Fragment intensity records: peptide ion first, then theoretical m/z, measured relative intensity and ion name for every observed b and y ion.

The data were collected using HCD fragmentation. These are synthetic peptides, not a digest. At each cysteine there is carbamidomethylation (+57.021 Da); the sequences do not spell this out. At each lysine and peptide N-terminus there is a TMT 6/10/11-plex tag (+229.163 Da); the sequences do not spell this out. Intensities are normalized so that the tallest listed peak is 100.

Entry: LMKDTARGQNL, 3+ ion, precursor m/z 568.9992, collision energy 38
(132.102, 8) (y_1)
(246.145, 10) (y_2)
(343.254, 33) (b_1)
(416.280, 15) (b_3^2)
(473.793, 100) (b_4^2)
(474.295, 46) (b_2)
(524.317, 32) (b_5^2)
(559.836, 52) (b_6^2)
(587.326, 4) (y_5)
(616.351, 14) (y_9^2)
(637.886, 4) (b_7^2)
(666.397, 26) (b_8^2)
(681.872, 39) (y_10^2)
(730.426, 9) (b_9^2)
(759.411, 61) (y_7)
(787.448, 4) (b_10^2)
(874.438, 8) (y_8)

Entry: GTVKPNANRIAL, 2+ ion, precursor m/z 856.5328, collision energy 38
(287.192, 27) (b_1)
(388.239, 48) (b_2)
(472.324, 9) (y_4)
(487.308, 37) (b_3)
(528.334, 14) (b_6^2)
(563.853, 12) (b_7^2)
(586.367, 11) (y_5)
(613.383, 14) (y_9^2)
(620.874, 20) (b_8^2)
(657.404, 14) (y_6)
(662.917, 9) (y_10^2)
(698.925, 83) (b_9^2)
(713.441, 10) (y_11^2)
(755.467, 25) (b_10^2)
(771.447, 8) (y_7)
(790.985, 26) (b_11^2)
(844.566, 70) (b_4)
(868.500, 100) (y_8)
(1055.661, 11) (b_6)
(1225.758, 26) (y_9)
(1240.741, 7) (b_8)
(1324.826, 11) (y_10)
(1425.874, 13) (y_11)

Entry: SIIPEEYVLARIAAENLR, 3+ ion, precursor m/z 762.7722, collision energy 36
(175.119, 54) (y_1)
(288.203, 4) (y_2)
(317.202, 33) (b_1)
(402.246, 29) (y_3)
(430.286, 54) (b_2)
(531.289, 17) (y_4)
(543.370, 100) (b_3)
(602.326, 8) (y_5)
(613.372, 4) (y_11^2)
(673.363, 29) (y_6)
(694.904, 50) (y_12^2)
(750.935, 21) (b_11^2)
(759.425, 33) (y_13^2)
(769.466, 29) (b_5)
(786.447, 33) (y_7)
(842.995, 12) (b_13^2)
(872.473, 96) (y_15^2)
(878.514, 12) (b_14^2)
(898.508, 71) (b_6)
(929.015, 42) (y_16^2)
(942.548, 4) (y_8)
(943.035, 42) (b_15^2)
(985.557, 29) (y_17^2)
(1000.057, 50) (b_16^2)
(1013.585, 4) (y_9)
(1056.599, 25) (b_17^2)
(1061.572, 38) (b_7)
(1160.640, 17) (b_8)